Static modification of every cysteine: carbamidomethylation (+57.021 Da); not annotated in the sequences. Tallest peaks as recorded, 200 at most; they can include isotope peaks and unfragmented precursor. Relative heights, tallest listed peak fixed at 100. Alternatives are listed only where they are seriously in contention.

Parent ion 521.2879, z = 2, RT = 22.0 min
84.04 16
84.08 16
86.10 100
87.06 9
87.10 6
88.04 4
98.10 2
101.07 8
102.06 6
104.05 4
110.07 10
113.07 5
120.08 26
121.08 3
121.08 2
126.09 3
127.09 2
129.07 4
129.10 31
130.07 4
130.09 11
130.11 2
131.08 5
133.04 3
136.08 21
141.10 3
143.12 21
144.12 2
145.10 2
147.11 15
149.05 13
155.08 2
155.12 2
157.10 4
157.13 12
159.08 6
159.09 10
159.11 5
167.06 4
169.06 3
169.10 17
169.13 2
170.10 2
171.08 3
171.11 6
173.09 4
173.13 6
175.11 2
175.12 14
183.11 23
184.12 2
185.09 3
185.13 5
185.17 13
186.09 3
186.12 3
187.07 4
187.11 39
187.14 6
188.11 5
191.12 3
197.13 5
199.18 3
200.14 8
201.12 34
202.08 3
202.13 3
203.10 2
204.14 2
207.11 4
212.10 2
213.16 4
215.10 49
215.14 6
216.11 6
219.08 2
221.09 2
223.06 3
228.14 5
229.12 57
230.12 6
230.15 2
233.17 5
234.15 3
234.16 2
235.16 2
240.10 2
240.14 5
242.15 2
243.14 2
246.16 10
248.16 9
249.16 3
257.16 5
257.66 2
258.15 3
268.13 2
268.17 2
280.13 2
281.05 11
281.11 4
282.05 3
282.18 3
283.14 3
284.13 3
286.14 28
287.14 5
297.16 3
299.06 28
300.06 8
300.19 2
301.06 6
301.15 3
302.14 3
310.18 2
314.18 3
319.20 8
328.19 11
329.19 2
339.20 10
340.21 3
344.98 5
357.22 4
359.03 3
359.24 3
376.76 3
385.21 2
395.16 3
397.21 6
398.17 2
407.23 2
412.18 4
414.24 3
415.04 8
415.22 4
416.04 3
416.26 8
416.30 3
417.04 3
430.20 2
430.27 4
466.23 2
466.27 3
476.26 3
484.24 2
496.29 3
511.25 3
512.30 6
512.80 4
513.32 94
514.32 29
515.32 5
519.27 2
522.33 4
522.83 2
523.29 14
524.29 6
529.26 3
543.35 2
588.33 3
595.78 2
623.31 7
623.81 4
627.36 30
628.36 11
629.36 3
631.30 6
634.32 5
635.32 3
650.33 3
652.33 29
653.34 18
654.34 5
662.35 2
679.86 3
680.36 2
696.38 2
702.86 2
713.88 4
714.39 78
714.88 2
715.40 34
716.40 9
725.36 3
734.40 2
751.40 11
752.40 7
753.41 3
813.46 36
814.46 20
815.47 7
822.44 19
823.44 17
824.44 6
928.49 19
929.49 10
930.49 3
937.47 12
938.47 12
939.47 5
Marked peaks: 175.12 = y1 +R | 246.16 = y2 +A | 359.24 = y3 +I | 416.26 = y4 +G | 513.32 = y5 +P | 257.16 = y5++ | 627.36 = y6 +N | 314.18 = y6++ | 714.39 = y7 +S | 813.46 = y8 +V | 407.23 = y8++ | 928.49 = y9 +D | 229.12 = b2 +LD | 328.19 = b3 +V | 415.22 = b4 +S | 529.26 = b5 +N | 496.29 = y5-NH3 | 696.38 = y7-H2O | 310.18 = b3-H2O | 397.21 = b4-H2O | 511.25 = b5-H2O | 201.12 = a2 | 300.19 = a3 | 242.15 = int(GIA) | 268.17 = int(PGI) | 283.14 = int(VSN-H2O) | 284.13 = int(DVS-H2O) | 301.15 = int(VSN) | 302.14 = int(DVS) | 339.20 = int(PGIA) | 86.10 = L/I immonium | 87.06 = N immonium | 88.04 = D immonium | 87.10 = L/I immonium M+1 | 202.13 = a2 M+1 | 230.12 = b2 M+1 | 257.66 = y5++ M+1 | 329.19 = b3 M+1 | 340.21 = int(PGIA) M+1 | 514.32 = y5 M+1 | 515.32 = y5 M+2 | 628.36 = y6 M+1 | 629.36 = y6 M+2 | 715.40 = y7 M+1 | 716.40 = y7 M+2 | 814.46 = y8 M+1 | 815.47 = y8 M+2 | 929.49 = y9 M+1 | 930.49 = y9 M+2
Best match: LDVSNPGIAR
Reliability: 99%
Not ruled out: n/a
Modifications: none
Error: -0.2 ppm
Explained intensity: 42%
Cleavages seen: 9 of 9
Precursor neutral mass: 1040.561 Da

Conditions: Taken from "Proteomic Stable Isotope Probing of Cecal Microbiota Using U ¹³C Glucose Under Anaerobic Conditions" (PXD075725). Conditions of this sample: organism: mouse cecal microbiota; treatment: 100% U-13C glucose labelling; medium: deoxygenated M9 medium with 0.3 g/L sodium thioglycolate; setting: anaerobic incubation. The protease here was trypsin. Precursors were fragmented using HCD; instrument: Orbitrap Fusion Lumos.